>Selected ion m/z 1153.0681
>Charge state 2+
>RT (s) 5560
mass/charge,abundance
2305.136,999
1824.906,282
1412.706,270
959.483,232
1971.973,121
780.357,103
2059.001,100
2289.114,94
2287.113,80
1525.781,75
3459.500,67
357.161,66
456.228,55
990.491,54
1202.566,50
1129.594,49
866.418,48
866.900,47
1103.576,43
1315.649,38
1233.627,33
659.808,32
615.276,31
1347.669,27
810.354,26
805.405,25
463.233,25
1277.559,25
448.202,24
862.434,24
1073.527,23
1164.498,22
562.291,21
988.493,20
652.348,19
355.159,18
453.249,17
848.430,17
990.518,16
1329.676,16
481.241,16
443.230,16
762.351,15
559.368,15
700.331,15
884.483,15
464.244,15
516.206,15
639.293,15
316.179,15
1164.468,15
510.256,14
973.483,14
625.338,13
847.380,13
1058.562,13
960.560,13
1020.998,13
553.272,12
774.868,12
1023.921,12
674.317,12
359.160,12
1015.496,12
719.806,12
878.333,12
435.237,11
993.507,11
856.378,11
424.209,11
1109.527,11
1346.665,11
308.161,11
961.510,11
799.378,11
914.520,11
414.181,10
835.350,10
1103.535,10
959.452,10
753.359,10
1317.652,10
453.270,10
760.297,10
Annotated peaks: 448.202 is y4, 453.249 is a4, 453.270 is internal PIIE, 463.233 is b4-H2O, 481.241 is b4, 510.256 is internal PSDPI, 762.351 is b7-H2O, 780.357 is b7, 805.405 is y7, 862.434 is y8, 959.483 is y9, 990.491 is b9, 1020.998 is y19-H2O 2+, 1073.527 is y10, 1103.535 is y20 2+, 1103.576 is b10, 1202.566 is y11, 1315.649 is y12, 1346.665 is b12, 1525.781 is y14, 1824.906 is y17, 1971.973 is y18, 2059.001 is y19, 2305.136 is precursor
Proposed sequence: VFSFPSDPIIENPGPFLEDGK (99%)
Modifications: none
Formula: C108H157N23O33
Matched intensity: 60%
Backbone bonds with an ion: 12 of 20
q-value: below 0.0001
Neutral mass: 2304.122 Da
Order not fixed by the main ion series: P5-D7, P8-I9, P15-L17, E18-K21

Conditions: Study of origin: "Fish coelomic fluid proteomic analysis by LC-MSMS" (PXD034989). Proteins were cut into peptides with trypsin. Instrument used: timsTOF Pro.